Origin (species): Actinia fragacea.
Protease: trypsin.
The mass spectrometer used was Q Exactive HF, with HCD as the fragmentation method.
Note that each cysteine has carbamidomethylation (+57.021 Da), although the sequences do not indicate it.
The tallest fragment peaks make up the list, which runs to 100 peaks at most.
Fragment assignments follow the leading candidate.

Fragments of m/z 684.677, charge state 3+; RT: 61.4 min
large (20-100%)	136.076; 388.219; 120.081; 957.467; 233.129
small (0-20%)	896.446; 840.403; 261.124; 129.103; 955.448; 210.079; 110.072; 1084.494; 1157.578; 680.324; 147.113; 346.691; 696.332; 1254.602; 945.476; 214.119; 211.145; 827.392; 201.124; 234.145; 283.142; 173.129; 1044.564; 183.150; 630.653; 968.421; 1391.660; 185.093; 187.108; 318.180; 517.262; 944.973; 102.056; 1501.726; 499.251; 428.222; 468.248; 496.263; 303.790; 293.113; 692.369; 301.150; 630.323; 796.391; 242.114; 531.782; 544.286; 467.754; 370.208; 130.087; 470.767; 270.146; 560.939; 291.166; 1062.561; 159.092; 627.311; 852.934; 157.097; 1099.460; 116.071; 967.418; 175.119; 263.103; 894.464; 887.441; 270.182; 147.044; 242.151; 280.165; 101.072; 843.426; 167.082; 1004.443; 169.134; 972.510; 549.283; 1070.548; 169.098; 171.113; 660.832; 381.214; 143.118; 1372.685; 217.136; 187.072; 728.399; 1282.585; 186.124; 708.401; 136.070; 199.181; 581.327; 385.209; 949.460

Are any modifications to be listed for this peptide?
No, none.

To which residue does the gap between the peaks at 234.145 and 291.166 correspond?
Spacing 57.021 -> glycine (G), residue mass 57.021.

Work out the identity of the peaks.
147.11 is y1 +K, 234.15 is y2 +S, 291.17 is y3 +G, 388.22 is y4 +P, 517.26 is y5 +E, 680.32 is y6 +Y, 827.39 is y7 +F, 955.45 is y9 +GA, 1084.49 is y10 +E, 1254.60 is y12 +GI, 1391.66 is y13 +H, 696.33 is y13++, 796.39 is y15++ +SI, 852.93 is y16++ +L, 896.45 is y17++ +S, 944.97 is y18++ +P, 630.32 is y18+++, 261.12 is b2 +YP, 428.22 is b8++, 549.28 is b10++ +IE, 1372.69 is b13 +GAF, 129.10 is y1-H2O, 130.09 is y1-NH3, 370.21 is y4-H2O, 499.25 is y5-H2O, 887.44 is y17-H2O++, 233.13 is a2, 143.12 is internal-GI-CO, 157.10 is internal-PS-CO, 167.08 is internal-PS-H2O, 171.11 is internal-GI, 173.13 is internal-SL-CO, 185.09 is internal-PS, 187.07 is internal-EG, 201.12 is internal-SL, 242.11 is internal-PGS, 293.11 is internal-YE, 385.21 is internal-PSLS, 102.06 is imm. E, 110.07 is imm. H, 120.08 is imm. F, 136.08 is imm. Y, 630.65 is y18+++ 13C, 945.48 is y18++ 13C

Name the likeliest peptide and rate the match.
YPSLSIHGIEGAFYEPGSK, probability 0.99